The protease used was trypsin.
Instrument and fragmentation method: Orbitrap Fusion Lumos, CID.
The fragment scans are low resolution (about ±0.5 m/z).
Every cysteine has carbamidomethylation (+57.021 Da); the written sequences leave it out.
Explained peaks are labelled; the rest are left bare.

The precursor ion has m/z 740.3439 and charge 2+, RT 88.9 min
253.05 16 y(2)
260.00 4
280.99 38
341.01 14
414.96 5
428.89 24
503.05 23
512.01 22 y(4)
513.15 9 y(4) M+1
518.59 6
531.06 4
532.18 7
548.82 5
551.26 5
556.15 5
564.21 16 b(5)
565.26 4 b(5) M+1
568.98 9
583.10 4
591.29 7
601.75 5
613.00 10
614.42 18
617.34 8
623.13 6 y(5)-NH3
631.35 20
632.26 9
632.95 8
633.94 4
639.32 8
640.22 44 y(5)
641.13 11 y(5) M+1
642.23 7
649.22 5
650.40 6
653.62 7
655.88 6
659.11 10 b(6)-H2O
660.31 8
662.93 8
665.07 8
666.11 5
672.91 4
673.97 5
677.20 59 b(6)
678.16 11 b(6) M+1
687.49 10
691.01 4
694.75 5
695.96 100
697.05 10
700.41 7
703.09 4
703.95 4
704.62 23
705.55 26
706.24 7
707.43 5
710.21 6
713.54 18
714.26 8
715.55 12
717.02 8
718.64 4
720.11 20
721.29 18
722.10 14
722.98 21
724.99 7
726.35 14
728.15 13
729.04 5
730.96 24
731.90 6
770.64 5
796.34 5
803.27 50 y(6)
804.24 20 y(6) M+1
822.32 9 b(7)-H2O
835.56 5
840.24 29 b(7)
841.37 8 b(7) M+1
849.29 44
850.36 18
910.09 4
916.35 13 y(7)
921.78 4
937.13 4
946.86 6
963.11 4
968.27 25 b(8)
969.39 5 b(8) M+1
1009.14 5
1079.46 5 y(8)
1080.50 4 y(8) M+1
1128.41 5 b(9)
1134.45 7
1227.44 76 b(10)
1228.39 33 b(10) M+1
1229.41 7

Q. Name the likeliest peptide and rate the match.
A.
1. ALSEYLYQCVYA - firm

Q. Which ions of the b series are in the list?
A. b5, b6, b7, b8, b9 and b10.